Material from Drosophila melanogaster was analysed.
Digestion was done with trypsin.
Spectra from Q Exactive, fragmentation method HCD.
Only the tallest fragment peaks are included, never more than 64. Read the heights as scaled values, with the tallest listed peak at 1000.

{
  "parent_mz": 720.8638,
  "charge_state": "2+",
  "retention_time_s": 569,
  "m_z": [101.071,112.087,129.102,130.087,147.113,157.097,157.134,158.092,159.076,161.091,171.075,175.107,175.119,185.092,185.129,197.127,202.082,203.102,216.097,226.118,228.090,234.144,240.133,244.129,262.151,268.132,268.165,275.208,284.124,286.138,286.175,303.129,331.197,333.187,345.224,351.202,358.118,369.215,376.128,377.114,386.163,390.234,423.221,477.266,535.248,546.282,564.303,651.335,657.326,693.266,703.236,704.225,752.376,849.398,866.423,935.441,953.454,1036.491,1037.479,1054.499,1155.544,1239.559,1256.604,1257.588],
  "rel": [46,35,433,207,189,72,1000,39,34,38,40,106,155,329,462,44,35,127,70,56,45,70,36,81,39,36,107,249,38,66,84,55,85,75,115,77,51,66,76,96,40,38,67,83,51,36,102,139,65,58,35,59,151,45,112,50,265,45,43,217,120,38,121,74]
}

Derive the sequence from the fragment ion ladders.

Given a precursor m/z of 720.8638 and a charge of 2+, the neutral mass equals 1439.713 Da.

y ladder as read from the C-terminus, with water plus a proton (19.018) as the base:
y1 147.113: +128.095 = K
y2 275.208: +128.095 = K
y3 390.234: +115.026 = D
y4 477.266: +87.032 = S
y5 564.303: +87.037 = S
y6 651.335: +87.032 = S
y7 752.376: +101.041 = T
y8 866.423: +114.047 = N
y9 953.454: +87.031 = S
y10 1054.499: +101.045 = T
y11 1155.544: +101.045 = T
y12 1256.604: +101.060 = T
Gap between the last y ion and the whole peptide (MH+): 184.12 = a gap that fits A + L/I (order open)

The b ladder begins at 1.007 (a proton) and is read from the N-terminus:
b2 185.129: +184.122 = a gap that fits A + L/I (order open)
b3 286.175: +101.046 = T

Putting the steps together: [184.122]TTTSNTSSSDKK. This is not a full sequence.

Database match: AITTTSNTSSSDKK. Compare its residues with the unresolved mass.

184.122 = AI (calculated 184.121)
Whole peptide: calculated 1439.710 Da, measured 1439.713.

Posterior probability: 0.99
Matched peaks:
147.113	y1 +K
275.208	y2 +K
390.234	y3 +D
477.266	y4 +S
564.303	y5 +S
651.335	y6 +S
752.376	y7 +T
866.423	y8 +N
953.454	y9 +S
1054.499	y10 +T
1155.544	y11 +T
1256.604	y12 +T
185.129	b2 +AI
286.175	b3 +T
129.102	y1-H2O
130.087	y1-NH3
546.282	y5-H2O
849.398	y8-NH3
935.441	y9-H2O
1036.491	y10-H2O
1037.479	y10-NH3
1239.559	y12-NH3
268.165	b3-H2O
369.215	b4-H2O
157.134	a2
175.107	int(TT-CO)
185.092	int(TT-H2O)
202.082	int(SN)
203.102	int(TT)
216.097	int(NT)
244.129	int(DK)
303.129	int(TSN)